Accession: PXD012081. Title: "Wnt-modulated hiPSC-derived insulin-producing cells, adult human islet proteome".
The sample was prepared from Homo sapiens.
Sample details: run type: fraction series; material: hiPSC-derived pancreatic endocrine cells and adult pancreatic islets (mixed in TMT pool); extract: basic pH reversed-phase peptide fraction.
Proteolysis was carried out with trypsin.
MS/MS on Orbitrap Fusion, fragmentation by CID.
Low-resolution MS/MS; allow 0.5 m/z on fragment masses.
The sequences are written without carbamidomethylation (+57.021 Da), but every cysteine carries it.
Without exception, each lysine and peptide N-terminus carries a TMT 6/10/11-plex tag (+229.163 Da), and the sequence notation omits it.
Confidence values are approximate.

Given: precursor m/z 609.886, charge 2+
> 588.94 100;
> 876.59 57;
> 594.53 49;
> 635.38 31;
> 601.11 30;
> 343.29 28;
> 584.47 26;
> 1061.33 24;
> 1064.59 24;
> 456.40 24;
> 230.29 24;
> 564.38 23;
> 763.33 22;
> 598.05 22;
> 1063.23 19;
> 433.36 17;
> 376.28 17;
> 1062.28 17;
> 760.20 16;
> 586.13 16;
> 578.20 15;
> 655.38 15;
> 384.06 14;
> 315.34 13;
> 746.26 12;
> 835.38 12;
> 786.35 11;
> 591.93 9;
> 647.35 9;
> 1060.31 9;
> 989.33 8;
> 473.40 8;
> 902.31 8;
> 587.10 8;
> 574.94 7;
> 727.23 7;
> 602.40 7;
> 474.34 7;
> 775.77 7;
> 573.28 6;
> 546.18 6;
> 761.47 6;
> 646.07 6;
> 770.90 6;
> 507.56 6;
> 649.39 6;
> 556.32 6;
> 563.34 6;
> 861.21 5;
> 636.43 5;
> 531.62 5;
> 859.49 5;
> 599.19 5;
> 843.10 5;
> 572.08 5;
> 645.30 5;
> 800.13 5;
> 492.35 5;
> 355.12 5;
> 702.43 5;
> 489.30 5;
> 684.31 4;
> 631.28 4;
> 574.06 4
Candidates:
#1 ILQAMGK: 99%
Modified residues: only the fixed ones | Calculated monoisotopic mass: 1217.7572 Da | Matched intensity: 35% | Bond coverage: 6 of 6 | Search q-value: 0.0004 | Organism: Homo sapiens | Neutral mass: 1217.757 Da | Residues whose order the peaks leave open: none
Assignments: 315.34 a1 | 343.29 b1 | 376.28 y1 | 433.36 y2 | 456.40 b2 | 564.38 y3 | 584.47 b3 | 601.11 precursor-H2O++ | 635.38 y4 | 636.43 y4 13C | 655.38 b4 | 763.33 y5 | 859.49 y6-NH3 | 876.59 y6